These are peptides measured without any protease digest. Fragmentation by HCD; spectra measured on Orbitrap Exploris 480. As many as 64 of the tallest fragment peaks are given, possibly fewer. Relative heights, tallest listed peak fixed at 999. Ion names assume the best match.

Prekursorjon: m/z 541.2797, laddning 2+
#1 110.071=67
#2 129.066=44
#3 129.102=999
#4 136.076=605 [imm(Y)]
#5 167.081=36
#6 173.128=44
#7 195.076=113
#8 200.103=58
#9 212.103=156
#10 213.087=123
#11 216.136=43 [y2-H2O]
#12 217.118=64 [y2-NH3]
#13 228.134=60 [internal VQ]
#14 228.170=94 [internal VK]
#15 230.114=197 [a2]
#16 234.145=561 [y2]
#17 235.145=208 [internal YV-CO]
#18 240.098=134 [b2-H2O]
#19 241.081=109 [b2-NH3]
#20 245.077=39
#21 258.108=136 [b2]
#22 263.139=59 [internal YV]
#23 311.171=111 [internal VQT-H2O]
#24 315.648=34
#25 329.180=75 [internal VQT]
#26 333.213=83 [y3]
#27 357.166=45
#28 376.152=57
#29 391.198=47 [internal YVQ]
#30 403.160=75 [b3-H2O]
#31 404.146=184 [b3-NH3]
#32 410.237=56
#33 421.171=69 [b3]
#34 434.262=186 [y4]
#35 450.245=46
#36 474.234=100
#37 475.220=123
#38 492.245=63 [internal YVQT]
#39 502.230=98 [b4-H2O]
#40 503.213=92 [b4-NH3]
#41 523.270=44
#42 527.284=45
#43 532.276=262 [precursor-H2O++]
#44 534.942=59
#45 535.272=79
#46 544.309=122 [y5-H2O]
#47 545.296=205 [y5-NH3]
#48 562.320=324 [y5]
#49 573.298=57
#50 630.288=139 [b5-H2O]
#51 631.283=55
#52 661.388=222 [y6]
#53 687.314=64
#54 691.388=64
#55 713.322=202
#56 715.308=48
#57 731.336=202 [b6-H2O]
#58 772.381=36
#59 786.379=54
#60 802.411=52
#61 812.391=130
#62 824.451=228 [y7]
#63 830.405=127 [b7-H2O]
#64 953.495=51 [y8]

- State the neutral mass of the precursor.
  Taking the proton mass 1.00728 off the m/z and then multiplying by 2 gives 1080.545 Da.

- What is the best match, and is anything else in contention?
  QEYVQTVKS
Certainty: confident